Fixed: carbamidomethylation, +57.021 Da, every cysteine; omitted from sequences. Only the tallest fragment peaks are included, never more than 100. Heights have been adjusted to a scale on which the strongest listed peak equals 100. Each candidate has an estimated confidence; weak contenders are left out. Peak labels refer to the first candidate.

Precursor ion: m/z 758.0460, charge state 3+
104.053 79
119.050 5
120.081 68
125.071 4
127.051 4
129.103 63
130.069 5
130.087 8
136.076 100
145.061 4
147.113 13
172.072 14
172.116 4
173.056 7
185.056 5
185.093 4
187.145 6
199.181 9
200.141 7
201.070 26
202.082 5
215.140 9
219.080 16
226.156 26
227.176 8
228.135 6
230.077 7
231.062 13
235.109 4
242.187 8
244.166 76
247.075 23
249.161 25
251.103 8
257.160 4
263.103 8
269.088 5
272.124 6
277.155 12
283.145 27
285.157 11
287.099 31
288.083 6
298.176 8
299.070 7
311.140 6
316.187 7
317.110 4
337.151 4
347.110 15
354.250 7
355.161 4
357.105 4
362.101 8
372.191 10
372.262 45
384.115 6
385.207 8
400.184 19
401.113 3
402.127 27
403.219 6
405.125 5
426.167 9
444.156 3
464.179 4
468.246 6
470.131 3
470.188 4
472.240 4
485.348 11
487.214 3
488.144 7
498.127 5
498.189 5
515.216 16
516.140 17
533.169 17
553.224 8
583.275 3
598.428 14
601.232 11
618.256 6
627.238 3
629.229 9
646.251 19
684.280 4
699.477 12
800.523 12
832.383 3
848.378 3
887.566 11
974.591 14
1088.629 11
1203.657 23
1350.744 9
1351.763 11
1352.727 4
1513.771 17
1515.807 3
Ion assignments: 136.076 imm. Y; 104.053 imm. M; 244.166 y2; 120.081 imm. F; 129.103 y1-H2O; 372.262 y3; 287.099 int. DGN; 402.127 int. DDGN; 283.145 int. YF-CO; 226.156 y2-H2O; 249.161 int. IY-CO; 1203.657 y11; 247.075 b2; 400.184 int. DGNI; 646.251 b6; 533.169 b5; 1513.771 y13; 516.140 b5-NH3; 219.080 a2; 172.072 int. GN; 598.428 y5; 974.591 y9; 231.062 int. DD; 147.113 y1; 800.523 y7; 277.155 int. IY; 699.477 y6; 887.566 y8; 485.348 y4; 285.157 int. GNI; 1088.629 y10; 199.181 int. II-CO; 1350.744 y12; 629.229 b6-NH3; 426.167 int. YFD; 215.140 int. TL; 227.176 int. II; 362.101 b3; 242.187 int. IK; 130.087 y1-NH3; 298.176 int. TTL-H2O; 263.103 int. FD; 173.056 int. DG; 200.141 int. NI-CO; 354.250 y3-H2O; 316.187 int. TTL; 230.077 int. DN; 228.135 int. NI; 618.256 a6; 288.083 int. DDG; 403.219 int. STTL; 311.140 int. YF; 187.145 int. TL-CO; 202.082 int. NS; 464.179 int. FDNS; 317.110 int. DNS; 145.061 int. DG-CO; 235.109 int. FD-CO; 401.113 b4-H2O
Sequence: MDDGNIIYFDNSSTTLIKPK, very high, 99%
PTMs: none | Calculated monoisotopic mass: 2271.1093 Da | Intensity explained: 81% | Bonds covered: 17 of 19 | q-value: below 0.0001

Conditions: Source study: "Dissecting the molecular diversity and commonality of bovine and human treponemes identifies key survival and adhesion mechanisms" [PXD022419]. Conditions of this sample: material: cell pellet. Digested with trypsin. The mass spectrometer used for acquisition was Q Exactive.